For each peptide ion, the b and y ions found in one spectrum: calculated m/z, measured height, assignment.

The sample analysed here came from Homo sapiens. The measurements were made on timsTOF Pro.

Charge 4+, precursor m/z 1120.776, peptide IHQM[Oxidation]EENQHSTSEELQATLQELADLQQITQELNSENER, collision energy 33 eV
m/z=547.247, I=0.785 (y4);
m/z=634.279, I=0.897 (y5);
m/z=748.322, I=1.000 (y6);
m/z=861.406, I=0.851 (y7);
m/z=990.449, I=0.822 (y8);
m/z=1332.614, I=0.477 (b23++)

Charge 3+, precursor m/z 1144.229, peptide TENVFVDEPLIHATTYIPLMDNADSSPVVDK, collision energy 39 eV
m/z=361.208, I=0.039 (y3);
m/z=444.209, I=0.389 (b4);
m/z=460.277, I=0.493 (y4);
m/z=591.277, I=0.389 (b5);
m/z=690.346, I=0.258 (b6);
m/z=744.356, I=0.354 (y14++);
m/z=800.898, I=0.310 (y15++);
m/z=805.373, I=0.236 (b7);
m/z=834.417, I=0.345 (b15++);
m/z=846.420, I=0.249 (y8);
m/z=915.949, I=0.363 (b16++);
m/z=917.457, I=0.140 (y9);
m/z=934.415, I=0.424 (b8);
m/z=972.491, I=0.633 (b17++);
m/z=1077.560, I=0.393 (b19++);
m/z=1143.080, I=0.384 (b20++);
m/z=1144.552, I=1.000 (b10);
m/z=1146.527, I=0.039 (y11);
m/z=1249.136, I=0.218 (y23++);
m/z=1293.133, I=0.428 (b23++);
m/z=1313.657, I=0.314 (y24++);
m/z=1371.171, I=0.476 (y25++);
m/z=1390.652, I=0.292 (y13)

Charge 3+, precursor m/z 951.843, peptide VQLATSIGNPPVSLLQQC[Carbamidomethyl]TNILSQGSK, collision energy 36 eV
m/z=228.134, I=0.811 (b2);
m/z=291.166, I=0.748 (y3);
m/z=341.218, I=0.500 (b3);
m/z=412.255, I=0.511 (b4);
m/z=419.225, I=0.405 (y4);
m/z=506.257, I=0.642 (y5);
m/z=513.303, I=0.595 (b5);
m/z=600.335, I=0.332 (b6);
m/z=618.306, I=0.631 (y11++);
m/z=619.341, I=0.447 (y6);
m/z=682.335, I=0.658 (y12++);
m/z=713.419, I=0.521 (b7);
m/z=732.425, I=0.342 (y7);
m/z=738.877, I=0.758 (y13++);
m/z=770.441, I=0.158 (b8);
m/z=795.419, I=0.463 (y14++);
m/z=838.935, I=0.942 (y15++);
m/z=846.468, I=0.147 (y8);
m/z=884.484, I=1.000 (b9);
m/z=888.470, I=0.368 (y16++);
m/z=947.516, I=0.232 (y9);
m/z=985.522, I=0.953 (y18++);
m/z=1071.055, I=0.426 (y20++);
m/z=1107.546, I=0.226 (y10);
m/z=1127.597, I=0.105 (y21++);
m/z=1221.636, I=0.500 (y23++);
m/z=1235.605, I=0.121 (y11);
m/z=1257.155, I=0.268 (y24++);
m/z=1264.690, I=0.474 (b13);
m/z=1313.697, I=0.474 (y25++);
m/z=1363.663, I=0.132 (y12)

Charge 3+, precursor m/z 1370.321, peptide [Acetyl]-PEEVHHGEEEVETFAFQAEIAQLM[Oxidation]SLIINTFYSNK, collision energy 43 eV
m/z=348.188, I=0.967 (y3);
m/z=386.175, I=0.370 (b6++);
m/z=511.251, I=1.000 (y4);
m/z=658.320, I=0.299 (y5);
m/z=759.367, I=0.654 (y6);
m/z=873.410, I=0.436 (y7);
m/z=986.494, I=0.839 (y8);
m/z=1099.578, I=0.427 (y9);
m/z=1100.570, I=0.355 (y19++);
m/z=1212.662, I=0.161 (y10);
m/z=1299.694, I=0.346 (y11);
m/z=1405.634, I=0.256 (b24++);
m/z=1562.234, I=0.308 (b27++)

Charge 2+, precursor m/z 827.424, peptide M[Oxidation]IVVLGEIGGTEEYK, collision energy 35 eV
m/z=261.127, I=0.598 (b2);
m/z=310.176, I=0.722 (y2);
m/z=360.195, I=1.000 (b3);
m/z=439.219, I=0.485 (y3);
m/z=459.264, I=0.219 (b4);
m/z=568.261, I=0.456 (y4);
m/z=572.348, I=0.663 (b5);
m/z=629.369, I=0.485 (b6);
m/z=669.309, I=0.154 (y5);
m/z=726.330, I=0.325 (y6);
m/z=758.412, I=0.503 (b7);
m/z=783.352, I=0.379 (y7);
m/z=871.496, I=0.249 (b8);
m/z=896.436, I=0.402 (y8);
m/z=928.517, I=0.408 (b9);
m/z=985.539, I=0.142 (b10);
m/z=1025.479, I=0.284 (y9);
m/z=1082.500, I=0.385 (y10);
m/z=1195.584, I=0.509 (y11);
m/z=1294.652, I=0.355 (y12)

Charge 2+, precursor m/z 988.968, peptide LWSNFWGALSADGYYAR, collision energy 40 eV
m/z=246.156, I=1.000 (y2);
m/z=300.171, I=0.619 (b2);
m/z=387.203, I=0.813 (b3);
m/z=501.246, I=0.949 (b4);
m/z=629.304, I=0.678 (y5);
m/z=648.314, I=0.941 (b5);
m/z=744.331, I=0.856 (y6);
m/z=815.368, I=0.627 (y7);
m/z=834.393, I=0.229 (b6);
m/z=902.400, I=0.805 (y8);
m/z=962.452, I=0.424 (b8);
m/z=1015.484, I=0.415 (y9);
m/z=1075.536, I=0.441 (b9);
m/z=1086.521, I=0.288 (y10);
m/z=1143.543, I=0.475 (y11);
m/z=1329.622, I=0.178 (y12);
m/z=1476.691, I=0.695 (y13)